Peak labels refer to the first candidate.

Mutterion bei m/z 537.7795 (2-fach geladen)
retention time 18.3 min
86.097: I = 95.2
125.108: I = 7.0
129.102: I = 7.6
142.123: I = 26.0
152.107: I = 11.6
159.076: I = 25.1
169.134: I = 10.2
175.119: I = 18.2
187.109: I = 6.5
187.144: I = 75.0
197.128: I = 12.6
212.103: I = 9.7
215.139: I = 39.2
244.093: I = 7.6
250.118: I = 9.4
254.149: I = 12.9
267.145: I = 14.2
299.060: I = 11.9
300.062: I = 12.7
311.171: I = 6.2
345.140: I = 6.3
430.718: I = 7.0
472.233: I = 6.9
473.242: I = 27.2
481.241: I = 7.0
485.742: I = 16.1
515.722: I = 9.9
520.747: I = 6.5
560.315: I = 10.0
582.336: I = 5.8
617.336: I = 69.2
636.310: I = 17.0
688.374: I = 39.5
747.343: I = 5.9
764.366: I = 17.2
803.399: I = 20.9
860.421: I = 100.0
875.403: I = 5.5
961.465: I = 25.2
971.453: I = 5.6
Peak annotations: 86.097 is Imm-L/I, 159.076 is int(TG), 175.119 is y1, 187.144 is a2, 197.128 is b2-18, 215.139 is b2, 244.093 is int(GN(deam)A), 254.149 is b3-18, 345.140 is int(TGN(deam)A), 430.718 is y9^2, 472.233 is y10-18^2, 481.241 is y10^2, 560.315 is y5, 617.336 is y6, 688.374 is y7, 803.399 is y8, 860.421 is y9, 961.465 is y10
First choice: LTGN(deam)AGSNALR (secure, 99%)
Chemical formula: C43H75N15O17 | Theoretical neutral mass: 1073.5465 Da | Error: -1.9 ppm | Matched intensity: 70% | Cleavages seen: 7 of 10 | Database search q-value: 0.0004 | Protein: Hemolysin-type calcium-binding region (Pden_0560, A1AZH8) | Stretches of unproven order: S7-L10

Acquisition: Organism: Paracoccus denitrificans SD1. Enzymatic digestion was performed using trypsin. Fragmentation was carried out by HCD, with Orbitrap Exploris 480 as the instrument.